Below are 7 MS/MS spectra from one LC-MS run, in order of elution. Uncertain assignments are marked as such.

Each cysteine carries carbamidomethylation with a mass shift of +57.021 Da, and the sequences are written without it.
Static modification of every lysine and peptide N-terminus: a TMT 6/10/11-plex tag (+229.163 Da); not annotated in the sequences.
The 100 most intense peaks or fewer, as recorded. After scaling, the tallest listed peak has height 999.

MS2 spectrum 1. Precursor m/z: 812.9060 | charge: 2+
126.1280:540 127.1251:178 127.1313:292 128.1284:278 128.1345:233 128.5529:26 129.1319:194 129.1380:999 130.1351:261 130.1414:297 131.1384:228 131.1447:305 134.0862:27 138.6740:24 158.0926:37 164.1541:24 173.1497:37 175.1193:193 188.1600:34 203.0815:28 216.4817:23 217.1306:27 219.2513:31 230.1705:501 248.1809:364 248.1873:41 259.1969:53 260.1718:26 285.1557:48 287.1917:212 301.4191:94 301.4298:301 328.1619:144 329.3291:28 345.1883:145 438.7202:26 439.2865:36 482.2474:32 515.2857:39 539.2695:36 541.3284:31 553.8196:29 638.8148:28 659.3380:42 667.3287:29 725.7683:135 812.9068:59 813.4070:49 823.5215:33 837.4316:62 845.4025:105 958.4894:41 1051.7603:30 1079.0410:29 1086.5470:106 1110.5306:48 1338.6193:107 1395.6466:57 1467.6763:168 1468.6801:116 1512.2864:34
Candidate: GPMGSEGIQGHP(+15.99)GR
Reliability: favoured
Matched peaks: 129.1380 reporter ion; 126.1280 reporter ion; 230.1705 intact tag; 131.1447 reporter ion; 130.1414 reporter ion; 127.1313 reporter ion; 128.1284 reporter ion; 130.1351 reporter ion; 128.1345 reporter ion; 131.1384 reporter ion; 287.1917 b1; 129.1319 reporter ion; 175.1193 y1; 127.1251 reporter ion; 345.1883 y3; 328.1619 y3-NH3; 1338.6193 y13; 1086.5470 b9; 845.4025 b7; 837.4316 y8; 812.9068 precursor 2+; 259.1969 a1; 813.4070 precursor 2+ M+1; 1110.5306 y11; 659.3380 b5; 958.4894 b8; 515.2857 b3; 158.0926 y1-NH3; 539.2695 y5; 482.2474 y4; 667.3287 y6

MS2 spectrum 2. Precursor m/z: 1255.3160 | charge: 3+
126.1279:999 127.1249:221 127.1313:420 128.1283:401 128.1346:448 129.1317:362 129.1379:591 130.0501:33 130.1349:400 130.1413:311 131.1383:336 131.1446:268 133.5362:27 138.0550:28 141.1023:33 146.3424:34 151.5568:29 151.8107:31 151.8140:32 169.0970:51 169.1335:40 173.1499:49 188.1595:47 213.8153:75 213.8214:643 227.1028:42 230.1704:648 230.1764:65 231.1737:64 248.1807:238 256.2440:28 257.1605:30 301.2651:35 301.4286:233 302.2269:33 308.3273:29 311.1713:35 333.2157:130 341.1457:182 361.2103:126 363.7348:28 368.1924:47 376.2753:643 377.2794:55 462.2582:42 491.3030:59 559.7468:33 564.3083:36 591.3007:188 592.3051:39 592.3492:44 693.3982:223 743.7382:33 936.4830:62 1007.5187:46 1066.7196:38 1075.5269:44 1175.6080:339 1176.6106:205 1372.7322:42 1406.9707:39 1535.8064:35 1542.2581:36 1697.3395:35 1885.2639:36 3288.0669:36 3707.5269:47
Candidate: MTEPSSVNPRPAAASVVQPENPVPAAQDTTDK at M+1
Reliability: uncertain
Alternatives: MTEPSSVNPRPAAASVVQPEN(+0.98)PVPAAQDTTDK - outside chance; MTEPSSVNPRPAAASVVQ(+0.98)PENPVPAAQDTTDK - outside chance
Protein's organism: Mus musculus
Matched peaks, taking the likeliest candidate: 126.1279 reporter ion; 230.1704 intact tag; 376.2753 y1; 129.1379 reporter ion; 128.1346 reporter ion; 127.1313 reporter ion; 128.1283 reporter ion; 130.1349 reporter ion; 129.1317 reporter ion; 1175.6080 y9; 131.1383 reporter ion; 130.1413 reporter ion; 131.1446 reporter ion; 693.3982 y4; 127.1249 reporter ion; 1176.6106 y9 M+1; 591.3007 b3; 341.1457 int. PEN; 333.2157 a1; 361.2103 b1; 231.1737 intact tag M+1; 936.4830 y6; 491.3030 y2; 377.2794 y1 M+1; 368.1924 int. PAAQ; 1007.5187 y7; 1075.5269 b8; 592.3492 y3; 462.2582 b2; 592.3051 b3 M+1; 311.1713 int. VNP

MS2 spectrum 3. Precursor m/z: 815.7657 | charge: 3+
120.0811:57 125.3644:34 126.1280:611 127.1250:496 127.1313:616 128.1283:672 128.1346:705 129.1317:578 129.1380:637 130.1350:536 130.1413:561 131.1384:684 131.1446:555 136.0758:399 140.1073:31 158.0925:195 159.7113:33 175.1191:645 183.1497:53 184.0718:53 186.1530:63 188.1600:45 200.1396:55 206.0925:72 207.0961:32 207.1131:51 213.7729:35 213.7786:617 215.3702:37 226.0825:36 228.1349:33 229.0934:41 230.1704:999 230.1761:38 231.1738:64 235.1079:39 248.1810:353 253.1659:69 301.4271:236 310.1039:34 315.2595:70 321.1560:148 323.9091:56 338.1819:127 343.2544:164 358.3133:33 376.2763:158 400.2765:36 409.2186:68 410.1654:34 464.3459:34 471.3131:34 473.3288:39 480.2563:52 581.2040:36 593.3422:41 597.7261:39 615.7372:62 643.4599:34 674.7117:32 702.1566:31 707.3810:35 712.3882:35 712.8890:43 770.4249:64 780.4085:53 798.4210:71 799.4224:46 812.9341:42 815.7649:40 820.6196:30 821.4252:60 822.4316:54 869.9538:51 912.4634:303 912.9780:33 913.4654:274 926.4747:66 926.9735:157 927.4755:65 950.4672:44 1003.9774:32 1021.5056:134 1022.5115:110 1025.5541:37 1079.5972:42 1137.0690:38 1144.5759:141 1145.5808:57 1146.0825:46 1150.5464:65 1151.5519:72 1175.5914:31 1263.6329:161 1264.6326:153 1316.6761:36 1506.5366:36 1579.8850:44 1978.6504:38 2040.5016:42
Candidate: LQDETN(-17.03)LRLEAENNLAAYR
Reliability: outside chance
Matched peaks: 230.1704 intact tag; 128.1346 reporter ion; 131.1384 reporter ion; 128.1283 reporter ion; 175.1191 y1; 129.1380 reporter ion; 127.1313 reporter ion; 126.1280 reporter ion; 129.1317 reporter ion; 130.1413 reporter ion; 131.1446 reporter ion; 130.1350 reporter ion; 127.1250 reporter ion; 136.0758 immonium Y; 158.0925 y1-NH3; 343.2544 b1; 1263.6329 y11; 926.9735 b14 2+; 1264.6326 y11 M+1; 321.1560 y2-NH3; 1021.5056 y9; 338.1819 y2; 1022.5115 y9 M+1; 1151.5519 y10 M+1; 798.4210 b5-H2O; 315.2595 a1; 409.2186 y3; 1150.5464 y10; 927.4755 b14 2+ M+1; 231.1738 intact tag M+1; 821.4252 y7; 822.4316 y7 M+1; 480.2563 y4; 869.9538 b13 2+; 799.4224 b5-H2O M+1; 950.4672 y8; 712.8890 b10 2+; 593.3422 y5; 707.3810 y6; 471.3131 b2

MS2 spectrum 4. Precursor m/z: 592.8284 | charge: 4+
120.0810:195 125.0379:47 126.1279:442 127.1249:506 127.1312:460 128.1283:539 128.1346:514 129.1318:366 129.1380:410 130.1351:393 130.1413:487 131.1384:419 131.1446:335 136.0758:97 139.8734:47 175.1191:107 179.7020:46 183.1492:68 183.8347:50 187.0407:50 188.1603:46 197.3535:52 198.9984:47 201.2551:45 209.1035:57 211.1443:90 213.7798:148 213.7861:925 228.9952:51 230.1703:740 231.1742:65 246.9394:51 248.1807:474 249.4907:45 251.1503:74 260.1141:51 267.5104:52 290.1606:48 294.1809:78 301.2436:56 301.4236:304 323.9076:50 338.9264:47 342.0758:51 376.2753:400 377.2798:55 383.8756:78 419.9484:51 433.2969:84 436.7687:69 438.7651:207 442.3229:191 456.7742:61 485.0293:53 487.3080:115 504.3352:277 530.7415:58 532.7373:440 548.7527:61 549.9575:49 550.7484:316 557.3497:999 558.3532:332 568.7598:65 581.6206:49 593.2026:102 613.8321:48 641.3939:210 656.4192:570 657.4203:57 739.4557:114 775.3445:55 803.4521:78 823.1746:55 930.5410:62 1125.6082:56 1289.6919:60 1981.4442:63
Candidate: VLDVM(+15.99)PLTLHACMHQK at M+1
Reliability: favoured
Alternatives: VLDVMPLTLHACM(+15.99)HQK at M+1 - outside chance
Protein's organism: Mus musculus
Matched peaks, taking the likeliest candidate: 557.3497 b3; 230.1703 intact tag; 656.4192 b4; 128.1283 reporter ion; 128.1346 reporter ion; 127.1249 reporter ion; 130.1413 reporter ion; 127.1312 reporter ion; 126.1279 reporter ion; 131.1384 reporter ion; 129.1380 reporter ion; 376.2753 y1; 130.1351 reporter ion; 129.1318 reporter ion; 131.1446 reporter ion; 558.3532 b3 M+1; 504.3352 y2; 641.3939 y3; 442.3229 b2; 487.3080 y2-NH3; 739.4557 b5-CH4SO; 803.4521 b5; 231.1742 intact tag M+1; 657.4203 b4 M+1; 301.2436 a1; 377.2798 y1 M+1

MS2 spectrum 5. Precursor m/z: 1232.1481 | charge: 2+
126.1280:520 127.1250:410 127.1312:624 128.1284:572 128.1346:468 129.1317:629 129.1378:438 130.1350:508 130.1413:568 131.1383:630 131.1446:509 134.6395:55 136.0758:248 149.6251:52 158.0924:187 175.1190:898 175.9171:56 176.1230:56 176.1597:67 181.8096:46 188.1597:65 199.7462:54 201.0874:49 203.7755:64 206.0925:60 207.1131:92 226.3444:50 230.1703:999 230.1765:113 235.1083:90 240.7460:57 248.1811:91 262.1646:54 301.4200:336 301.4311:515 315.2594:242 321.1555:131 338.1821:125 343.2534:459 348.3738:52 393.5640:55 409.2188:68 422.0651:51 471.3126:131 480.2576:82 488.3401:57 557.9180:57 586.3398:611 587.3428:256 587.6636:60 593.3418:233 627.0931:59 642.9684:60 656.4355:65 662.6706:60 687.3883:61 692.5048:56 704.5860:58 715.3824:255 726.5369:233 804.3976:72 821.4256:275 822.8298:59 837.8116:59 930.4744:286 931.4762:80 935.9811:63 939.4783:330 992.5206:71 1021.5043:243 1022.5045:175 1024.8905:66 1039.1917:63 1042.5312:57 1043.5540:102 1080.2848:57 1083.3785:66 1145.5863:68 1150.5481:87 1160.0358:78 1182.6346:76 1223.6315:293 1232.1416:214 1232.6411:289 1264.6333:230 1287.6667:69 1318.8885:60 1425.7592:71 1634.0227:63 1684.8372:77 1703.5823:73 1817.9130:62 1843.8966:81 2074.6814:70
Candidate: LQDETNLRLEAENNLAAYR at M+1
Reliability: secure
Elemental formula: C102[13C]4H173N30[15N]O36 | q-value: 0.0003 | Protein's organism: Mus musculus | Stretches of unproven order: T5-N6, R8-L9, A11-E12
Matched peaks: 230.1703 intact tag; 175.1190 y1; 131.1383 reporter ion; 129.1317 reporter ion; 127.1312 reporter ion; 586.3398 b3; 128.1284 reporter ion; 130.1413 reporter ion; 126.1280 reporter ion; 131.1446 reporter ion; 130.1350 reporter ion; 128.1346 reporter ion; 343.2534 b1; 129.1378 reporter ion; 127.1250 reporter ion; 930.4744 b6; 821.4256 y7; 587.3428 b3 M+1; 715.3824 b4; 136.0758 immonium Y; 1021.5043 y9; 315.2594 a1; 593.3418 y5; 158.0924 y1-NH3; 1022.5045 y9 M+1; 321.1555 y2-NH3; 471.3126 b2; 338.1821 y2; 1043.5540 b7; 207.1131 int. AY-CO; 235.1083 int. AY; 1150.5481 y10; 480.2576 y4; 931.4762 b6 M+1; 1182.6346 b8-NH3; 804.3976 y7-NH3; 409.2188 y3; 687.3883 a4; 176.1230 y1 M+1; 201.0874 int. EA

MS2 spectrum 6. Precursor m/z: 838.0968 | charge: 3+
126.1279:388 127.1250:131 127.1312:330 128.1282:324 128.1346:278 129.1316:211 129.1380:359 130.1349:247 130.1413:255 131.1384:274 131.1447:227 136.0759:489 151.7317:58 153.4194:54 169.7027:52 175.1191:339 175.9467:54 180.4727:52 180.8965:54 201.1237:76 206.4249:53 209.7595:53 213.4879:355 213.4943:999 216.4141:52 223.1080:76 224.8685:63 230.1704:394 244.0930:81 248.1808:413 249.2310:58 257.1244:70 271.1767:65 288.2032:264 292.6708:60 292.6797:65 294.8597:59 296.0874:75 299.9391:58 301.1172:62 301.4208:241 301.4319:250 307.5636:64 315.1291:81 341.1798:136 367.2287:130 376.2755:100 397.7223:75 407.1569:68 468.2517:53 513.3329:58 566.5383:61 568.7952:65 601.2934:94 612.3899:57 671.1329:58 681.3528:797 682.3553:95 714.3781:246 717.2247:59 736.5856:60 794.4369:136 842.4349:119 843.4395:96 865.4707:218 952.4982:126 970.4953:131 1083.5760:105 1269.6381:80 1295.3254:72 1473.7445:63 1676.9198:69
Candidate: HQADIASYQDAIQQLD(-18.01)SELR
Reliability: uncertain
Alternatives: HQADIASYQDAIQQLDS(-18.01)ELR - outside chance; HQADIASYQDAIQQLDSE(-18.01)LR - outside chance
Protein's organism: Mus musculus
Matched peaks, taking the likeliest candidate: 681.3528 b4; 136.0759 immonium Y; 230.1704 intact tag; 126.1279 reporter ion; 129.1380 reporter ion; 175.1191 y1; 127.1312 reporter ion; 128.1282 reporter ion; 128.1346 reporter ion; 131.1384 reporter ion; 288.2032 y2; 130.1413 reporter ion; 130.1349 reporter ion; 714.3781 y6; 131.1447 reporter ion; 865.4707 b6; 129.1316 reporter ion; 341.1798 b4 2+; 794.4369 b5; 970.4953 y8; 127.1250 reporter ion; 367.2287 b1; 952.4982 b7; 842.4349 y7; 1083.5760 y9; 843.4395 y7 M+1; 682.3553 b4 M+1; 601.2934 y5; 315.1291 int. QAD; 244.0930 int. QD; 1269.6381 y11; 397.7223 b5 2+; 257.1244 int. QQ; 407.1569 int. YQD; 271.1767 y2-NH3

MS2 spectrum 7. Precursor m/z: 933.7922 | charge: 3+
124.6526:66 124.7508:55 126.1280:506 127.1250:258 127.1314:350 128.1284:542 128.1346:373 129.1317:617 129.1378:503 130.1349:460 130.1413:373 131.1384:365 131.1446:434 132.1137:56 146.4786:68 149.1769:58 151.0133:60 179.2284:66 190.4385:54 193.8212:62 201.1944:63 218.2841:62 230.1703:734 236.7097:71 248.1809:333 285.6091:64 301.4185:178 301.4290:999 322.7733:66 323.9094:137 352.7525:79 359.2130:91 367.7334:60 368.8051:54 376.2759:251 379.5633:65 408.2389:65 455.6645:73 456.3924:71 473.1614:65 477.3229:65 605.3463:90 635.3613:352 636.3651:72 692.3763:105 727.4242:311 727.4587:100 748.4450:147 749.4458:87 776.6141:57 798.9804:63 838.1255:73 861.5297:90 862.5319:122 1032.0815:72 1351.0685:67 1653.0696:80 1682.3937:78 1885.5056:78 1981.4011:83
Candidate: ELYLLM(+15.99)EEEEMNAQHSDNK at M+2
Reliability: uncertain
Alternatives: ELYLLMEEEEM(+15.99)NAQHSDNK at M+2 - uncertain
Protein's organism: Mus musculus
Matched peaks, taking the likeliest candidate: 230.1703 intact tag; 129.1317 reporter ion; 128.1284 reporter ion; 126.1280 reporter ion; 129.1378 reporter ion; 130.1349 reporter ion; 131.1446 reporter ion; 128.1346 reporter ion; 130.1413 reporter ion; 131.1384 reporter ion; 635.3613 b3; 127.1314 reporter ion; 127.1250 reporter ion; 376.2759 y1; 748.4450 b4; 862.5319 b5 M+1; 692.3763 y4; 359.2130 b1; 605.3463 y3; 861.5297 b5; 749.4458 b4 M+1; 636.3651 b3 M+1

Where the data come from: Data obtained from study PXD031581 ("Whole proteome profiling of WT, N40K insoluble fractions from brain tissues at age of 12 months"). This sample is of Mus musculus origin. Experimental condition: run type: fraction series; material: hippocampus; time: 12 months of age; extract: RIPA-insoluble fraction (8 M urea, 2% SDS); tmt mix: wild type and N40K transgenic; fraction: 33. Protein digestion was performed with trypsin. Instrument and fragmentation method: Q Exactive HF, HCD.